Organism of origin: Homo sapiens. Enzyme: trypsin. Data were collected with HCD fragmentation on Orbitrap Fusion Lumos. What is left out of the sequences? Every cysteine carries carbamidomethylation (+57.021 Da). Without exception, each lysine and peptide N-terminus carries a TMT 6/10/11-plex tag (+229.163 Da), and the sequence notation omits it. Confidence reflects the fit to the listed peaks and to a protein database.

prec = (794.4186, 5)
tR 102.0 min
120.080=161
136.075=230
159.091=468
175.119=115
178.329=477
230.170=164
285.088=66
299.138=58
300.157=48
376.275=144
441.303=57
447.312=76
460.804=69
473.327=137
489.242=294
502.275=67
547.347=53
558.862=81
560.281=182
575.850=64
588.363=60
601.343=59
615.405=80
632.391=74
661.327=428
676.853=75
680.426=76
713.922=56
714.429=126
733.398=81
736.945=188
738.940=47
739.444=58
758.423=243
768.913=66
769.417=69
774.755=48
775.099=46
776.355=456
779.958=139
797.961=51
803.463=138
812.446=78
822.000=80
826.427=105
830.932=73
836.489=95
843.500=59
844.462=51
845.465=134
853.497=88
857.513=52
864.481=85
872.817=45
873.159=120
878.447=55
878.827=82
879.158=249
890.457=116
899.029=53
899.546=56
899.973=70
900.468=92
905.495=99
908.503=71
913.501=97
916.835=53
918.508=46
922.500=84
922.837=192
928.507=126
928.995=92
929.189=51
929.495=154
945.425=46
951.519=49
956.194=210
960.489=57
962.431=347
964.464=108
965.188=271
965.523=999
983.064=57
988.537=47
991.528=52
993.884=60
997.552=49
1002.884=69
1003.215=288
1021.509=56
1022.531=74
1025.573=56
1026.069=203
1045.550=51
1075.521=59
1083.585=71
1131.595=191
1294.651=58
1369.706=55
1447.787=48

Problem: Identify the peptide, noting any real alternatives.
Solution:
1) ATIGADFLTKEVMVDDRLVTMQIWDTAGQER 99%

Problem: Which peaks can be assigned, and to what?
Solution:
y1	175.119
y4	489.242
y5	560.281
y6	661.327
y7	776.355
y8	962.431
y9	1075.521
b6	758.423
b7	905.495
b10^2+	738.940
b11^2+	803.463
b13^2+	918.508
b15^2+	1025.573
b20^3+	878.827
b21^3+	922.500
b22^3+	965.188
b23^3+	1002.884
immonium F	120.080
immonium W	159.091
cleaved tag	230.170
b10^2+ isotope	739.444
b20^3+ isotope	879.158
b21^3+ isotope	922.837

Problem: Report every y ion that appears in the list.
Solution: y1, y4, y5, y6, y7, y8 and y9.

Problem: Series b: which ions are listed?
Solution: b6, b7, b10, b11, b13, b15, b20, b21, b22 and b23.

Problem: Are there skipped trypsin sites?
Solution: The enzyme failed to cut after K10 and R17, giving a count of 2.

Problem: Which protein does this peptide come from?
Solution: Ras-related protein Rab-7a (RAB7A, P51149), residues 39 to 69.